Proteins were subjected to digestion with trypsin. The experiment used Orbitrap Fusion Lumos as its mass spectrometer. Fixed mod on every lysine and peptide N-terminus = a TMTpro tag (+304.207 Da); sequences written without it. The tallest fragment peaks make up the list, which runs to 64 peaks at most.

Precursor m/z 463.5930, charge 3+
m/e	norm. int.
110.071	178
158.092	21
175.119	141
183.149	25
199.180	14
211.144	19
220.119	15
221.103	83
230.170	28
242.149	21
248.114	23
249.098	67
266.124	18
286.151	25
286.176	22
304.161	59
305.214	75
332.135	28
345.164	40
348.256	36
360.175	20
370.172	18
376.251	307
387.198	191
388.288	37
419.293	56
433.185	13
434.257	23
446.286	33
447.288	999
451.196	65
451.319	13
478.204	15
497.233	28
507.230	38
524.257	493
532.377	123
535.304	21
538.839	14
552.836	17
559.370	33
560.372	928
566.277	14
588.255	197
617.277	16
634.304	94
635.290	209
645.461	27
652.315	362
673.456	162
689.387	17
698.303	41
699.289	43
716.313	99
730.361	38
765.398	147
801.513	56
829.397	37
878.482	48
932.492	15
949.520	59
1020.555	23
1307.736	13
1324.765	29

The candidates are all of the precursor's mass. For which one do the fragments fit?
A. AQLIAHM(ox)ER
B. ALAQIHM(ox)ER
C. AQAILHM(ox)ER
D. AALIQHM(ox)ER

Answer: D

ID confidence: 99%
Fragment matches: y1 (175.119), y2 (304.161), y3 (451.196), y4 (588.255), y5 (716.313), y6 (829.397), b1 (376.251), b2 (447.288), b3 (560.372), b4 (673.456), b5 (801.513), y1-NH3 (158.092), y2-H2O (286.151), y3-CH4SO (387.198), y3-H2O (433.185), y4-CH4SO (524.257), y5-CH4SO (652.315), y5-H2O (698.303), y5-NH3 (699.289), y6-CH4SO (765.398), y7-CH4SO (878.482), y8-CH4SO (949.520), a1 (348.256), a2 (419.293), a3 (532.377), a4 (645.461), int. IQ (242.149), int. QH (266.124), immonium H (110.071), cleaved tag (305.214)